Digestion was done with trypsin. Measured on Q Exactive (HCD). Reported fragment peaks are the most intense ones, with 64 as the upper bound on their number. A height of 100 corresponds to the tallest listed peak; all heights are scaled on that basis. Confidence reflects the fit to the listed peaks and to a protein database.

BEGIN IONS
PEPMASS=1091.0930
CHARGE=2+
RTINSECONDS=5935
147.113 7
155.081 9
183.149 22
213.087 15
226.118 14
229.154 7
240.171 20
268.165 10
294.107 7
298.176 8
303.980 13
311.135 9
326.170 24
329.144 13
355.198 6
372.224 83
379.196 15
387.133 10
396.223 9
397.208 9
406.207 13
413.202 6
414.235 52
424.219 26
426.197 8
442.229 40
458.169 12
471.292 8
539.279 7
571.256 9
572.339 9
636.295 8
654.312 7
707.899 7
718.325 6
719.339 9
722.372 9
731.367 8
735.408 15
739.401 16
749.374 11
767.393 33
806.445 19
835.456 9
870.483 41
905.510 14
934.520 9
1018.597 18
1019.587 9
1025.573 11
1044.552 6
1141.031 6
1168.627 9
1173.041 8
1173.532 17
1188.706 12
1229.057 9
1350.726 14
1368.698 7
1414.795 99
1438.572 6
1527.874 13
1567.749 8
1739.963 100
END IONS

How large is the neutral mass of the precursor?
That works out to 2180.171 Da: (m/z − 1.00728) × 2.

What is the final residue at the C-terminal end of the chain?
That is lysine (K).

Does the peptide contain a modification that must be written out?
No modification to report.

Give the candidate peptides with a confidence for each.
1) SSGPIPDLPEGIIVAYTVPQK (99%)

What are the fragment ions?
- y1, 147.113
- internal GP, 155.081
- internal PD, 213.087
- internal PQ, 226.118
- internal GPI, 268.165
- internal TVP, 298.176
- b4-H2O, 311.135
- internal IPD, 326.170
- b4, 329.144
- y3-NH3, 355.198
- y3, 372.224
- internal LPEG, 397.208
- a5, 414.235
- b5-H2O, 424.219
- b5, 442.229
- y4, 471.292
- b6, 539.279
- y5, 572.339
- b7-H2O, 636.295
- b7, 654.312
- y13(2+), 707.899
- y6, 735.408
- a8, 739.401
- b8-H2O, 749.374
- b8, 767.393
- y7, 806.445
- y16(2+), 870.483
- y8, 905.510
- y9, 1018.597
- y11, 1188.706
- y13, 1414.795
- y14, 1527.874
- y16, 1739.963

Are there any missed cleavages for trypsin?
None.